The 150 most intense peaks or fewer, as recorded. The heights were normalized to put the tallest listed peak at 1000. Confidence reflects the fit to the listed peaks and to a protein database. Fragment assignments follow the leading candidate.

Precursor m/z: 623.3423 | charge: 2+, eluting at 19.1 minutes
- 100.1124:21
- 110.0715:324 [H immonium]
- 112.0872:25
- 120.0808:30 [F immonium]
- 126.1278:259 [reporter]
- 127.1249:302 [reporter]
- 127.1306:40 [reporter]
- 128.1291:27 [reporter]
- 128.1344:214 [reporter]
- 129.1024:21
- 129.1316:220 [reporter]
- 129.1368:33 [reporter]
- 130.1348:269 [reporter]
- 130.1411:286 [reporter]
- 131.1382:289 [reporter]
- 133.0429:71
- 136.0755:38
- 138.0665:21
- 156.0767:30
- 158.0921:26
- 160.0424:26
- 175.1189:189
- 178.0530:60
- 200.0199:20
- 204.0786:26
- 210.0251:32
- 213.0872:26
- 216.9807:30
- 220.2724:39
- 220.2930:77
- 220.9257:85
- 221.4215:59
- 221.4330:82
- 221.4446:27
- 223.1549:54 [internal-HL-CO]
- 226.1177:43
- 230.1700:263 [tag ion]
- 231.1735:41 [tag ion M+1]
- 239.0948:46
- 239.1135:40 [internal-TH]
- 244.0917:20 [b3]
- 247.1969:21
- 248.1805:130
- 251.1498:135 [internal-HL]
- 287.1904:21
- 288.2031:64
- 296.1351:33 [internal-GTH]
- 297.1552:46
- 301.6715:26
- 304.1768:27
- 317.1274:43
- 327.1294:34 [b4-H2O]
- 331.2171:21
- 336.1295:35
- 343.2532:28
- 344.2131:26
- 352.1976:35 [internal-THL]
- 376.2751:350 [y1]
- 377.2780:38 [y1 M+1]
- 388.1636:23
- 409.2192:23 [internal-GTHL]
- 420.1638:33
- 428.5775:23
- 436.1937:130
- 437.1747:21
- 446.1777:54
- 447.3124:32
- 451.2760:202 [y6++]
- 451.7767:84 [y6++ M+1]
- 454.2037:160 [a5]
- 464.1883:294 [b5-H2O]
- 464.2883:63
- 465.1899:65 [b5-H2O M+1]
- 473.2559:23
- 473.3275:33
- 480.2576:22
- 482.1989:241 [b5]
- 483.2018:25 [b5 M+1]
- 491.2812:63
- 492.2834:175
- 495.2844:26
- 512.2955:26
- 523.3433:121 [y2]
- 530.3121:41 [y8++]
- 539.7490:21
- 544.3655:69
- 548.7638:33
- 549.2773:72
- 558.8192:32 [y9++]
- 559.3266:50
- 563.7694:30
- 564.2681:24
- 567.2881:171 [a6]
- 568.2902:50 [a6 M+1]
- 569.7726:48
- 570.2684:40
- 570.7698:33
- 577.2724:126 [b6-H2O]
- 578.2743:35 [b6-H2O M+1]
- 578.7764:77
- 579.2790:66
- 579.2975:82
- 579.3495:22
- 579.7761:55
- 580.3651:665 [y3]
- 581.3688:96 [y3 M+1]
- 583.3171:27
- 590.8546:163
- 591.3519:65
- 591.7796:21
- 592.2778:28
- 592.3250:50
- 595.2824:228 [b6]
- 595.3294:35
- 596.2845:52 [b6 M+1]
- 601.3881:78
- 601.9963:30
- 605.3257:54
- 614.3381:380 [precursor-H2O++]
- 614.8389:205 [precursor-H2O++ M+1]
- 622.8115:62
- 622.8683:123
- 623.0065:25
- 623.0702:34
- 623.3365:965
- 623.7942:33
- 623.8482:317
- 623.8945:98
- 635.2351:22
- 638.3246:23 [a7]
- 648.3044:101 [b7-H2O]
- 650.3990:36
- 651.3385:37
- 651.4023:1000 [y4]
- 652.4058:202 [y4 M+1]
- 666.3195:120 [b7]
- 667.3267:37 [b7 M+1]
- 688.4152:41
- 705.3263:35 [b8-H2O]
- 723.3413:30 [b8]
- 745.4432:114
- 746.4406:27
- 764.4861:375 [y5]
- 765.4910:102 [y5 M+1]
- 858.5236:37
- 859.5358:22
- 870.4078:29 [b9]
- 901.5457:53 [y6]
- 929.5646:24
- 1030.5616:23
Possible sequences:
1. EGGTHLAGFK[TMT6plex], near certain, 99%
Modifications: a TMT 6/10/11-plex tag on K10
Elemental formula: C53[13C]4H89N14[15N]O16
Theoretical neutral mass: 1244.6716 Da
Precursor error: -1.3 ppm
Matched intensity: 61%
Bonds covered: 9 of 9
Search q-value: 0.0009
From protein: DNA gyrase subunit B (gyrB, A0A6P1ZNB8)
Location: 277-286
Taxon: Oceanidesulfovibrio marinus

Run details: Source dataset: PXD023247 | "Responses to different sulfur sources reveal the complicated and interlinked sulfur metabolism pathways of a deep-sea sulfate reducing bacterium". The origin of the sample is Oceanidesulfovibrio marinus. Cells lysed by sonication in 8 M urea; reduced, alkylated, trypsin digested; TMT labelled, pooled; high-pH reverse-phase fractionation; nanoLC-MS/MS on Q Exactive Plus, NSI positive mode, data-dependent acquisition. Experimental condition: run type: fraction series; strain: CS1; material: cells. enzyme=trypsin. Precursors were fragmented using HCD; instrument: Q Exactive Plus.